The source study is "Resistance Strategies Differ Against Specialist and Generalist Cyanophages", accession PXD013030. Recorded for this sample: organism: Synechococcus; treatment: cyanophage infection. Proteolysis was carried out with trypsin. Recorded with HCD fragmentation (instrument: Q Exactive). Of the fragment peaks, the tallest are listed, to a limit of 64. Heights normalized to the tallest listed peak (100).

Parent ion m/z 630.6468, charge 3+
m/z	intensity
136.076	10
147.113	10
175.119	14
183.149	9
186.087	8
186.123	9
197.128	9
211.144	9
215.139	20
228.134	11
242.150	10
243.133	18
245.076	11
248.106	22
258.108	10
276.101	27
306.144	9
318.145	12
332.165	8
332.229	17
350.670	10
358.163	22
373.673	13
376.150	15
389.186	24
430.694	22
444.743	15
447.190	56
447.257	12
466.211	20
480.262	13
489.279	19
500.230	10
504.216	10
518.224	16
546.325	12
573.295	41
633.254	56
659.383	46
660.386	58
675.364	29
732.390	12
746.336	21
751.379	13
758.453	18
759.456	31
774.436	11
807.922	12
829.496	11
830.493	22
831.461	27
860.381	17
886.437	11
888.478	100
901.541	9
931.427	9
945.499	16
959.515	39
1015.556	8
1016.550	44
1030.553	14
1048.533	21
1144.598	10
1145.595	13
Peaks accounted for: y1 at 147.113; y3 at 332.229; y4 at 447.257; y5 at 546.325; y6 at 675.364; y7 at 774.436; y8 at 831.461; y9 at 888.478; y9++ at 444.743; y10 at 959.515; y10++ at 480.262; y11 at 1030.553; y12 at 1144.598; y15++ at 751.379; y16++ at 807.922; b2 at 276.101; b3 at 389.186; b4 at 504.216; b5 at 633.254; b6 at 746.336; b7 at 860.381; b8 at 931.427; a2 at 248.106; NA internal at 186.087; GK internal at 186.123; EI-CO internal at 215.139; IN internal at 228.134; EI internal at 243.133; DE internal at 245.076; IDE internal at 358.163; y12 M+1 at 1145.595
Call: [+57.0215]-M[+15.9949]AIDEINAAGGVEVDGKK
P(correct): 75%
Precursor neutral mass: 1888.919 Da